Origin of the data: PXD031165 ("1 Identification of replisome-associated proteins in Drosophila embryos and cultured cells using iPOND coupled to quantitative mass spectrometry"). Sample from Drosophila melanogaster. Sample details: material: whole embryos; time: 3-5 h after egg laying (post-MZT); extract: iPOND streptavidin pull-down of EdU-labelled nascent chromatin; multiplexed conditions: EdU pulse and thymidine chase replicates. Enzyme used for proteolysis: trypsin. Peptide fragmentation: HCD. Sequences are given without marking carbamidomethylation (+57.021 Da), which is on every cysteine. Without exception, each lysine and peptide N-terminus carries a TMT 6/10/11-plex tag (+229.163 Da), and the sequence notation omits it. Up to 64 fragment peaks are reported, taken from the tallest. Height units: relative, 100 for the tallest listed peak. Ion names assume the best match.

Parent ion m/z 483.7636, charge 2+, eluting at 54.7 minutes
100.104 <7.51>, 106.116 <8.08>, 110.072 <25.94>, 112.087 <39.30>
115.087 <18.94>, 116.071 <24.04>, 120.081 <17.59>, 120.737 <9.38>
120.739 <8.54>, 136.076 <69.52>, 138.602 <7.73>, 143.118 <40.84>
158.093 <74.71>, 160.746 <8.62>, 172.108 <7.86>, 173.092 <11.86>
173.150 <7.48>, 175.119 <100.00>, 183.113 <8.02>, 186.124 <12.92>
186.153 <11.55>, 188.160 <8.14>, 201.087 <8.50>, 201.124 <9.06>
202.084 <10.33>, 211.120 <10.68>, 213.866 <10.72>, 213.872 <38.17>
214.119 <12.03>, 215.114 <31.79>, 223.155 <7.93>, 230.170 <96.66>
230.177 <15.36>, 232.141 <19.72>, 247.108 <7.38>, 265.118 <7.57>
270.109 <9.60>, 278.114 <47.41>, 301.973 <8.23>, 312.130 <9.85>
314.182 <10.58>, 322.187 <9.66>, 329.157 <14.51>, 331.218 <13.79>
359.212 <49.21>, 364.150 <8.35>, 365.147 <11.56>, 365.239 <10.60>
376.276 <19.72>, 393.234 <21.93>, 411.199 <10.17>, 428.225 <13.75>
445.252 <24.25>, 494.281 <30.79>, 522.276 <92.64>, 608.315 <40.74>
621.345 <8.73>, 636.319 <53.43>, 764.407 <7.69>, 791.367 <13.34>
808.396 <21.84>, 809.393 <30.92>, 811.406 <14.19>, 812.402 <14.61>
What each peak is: 175.119 is y_1, 232.141 is y_2, 608.315 is y_6, 359.212 is b_1, 621.345 is b_3, 158.093 is y_1-NH3, 215.114 is y_2-NH3, 329.157 is y_4-NH3, 331.218 is a_1, 278.114 is int YGG, 112.087 is immonium R-NH3, 136.076 is immonium Y, 230.170 is cleaved tag
Candidates:
1) EVYGGGR (prob. 50%)
2) EYVGGGR (prob. 35%)
Neutral mass: 965.513 Da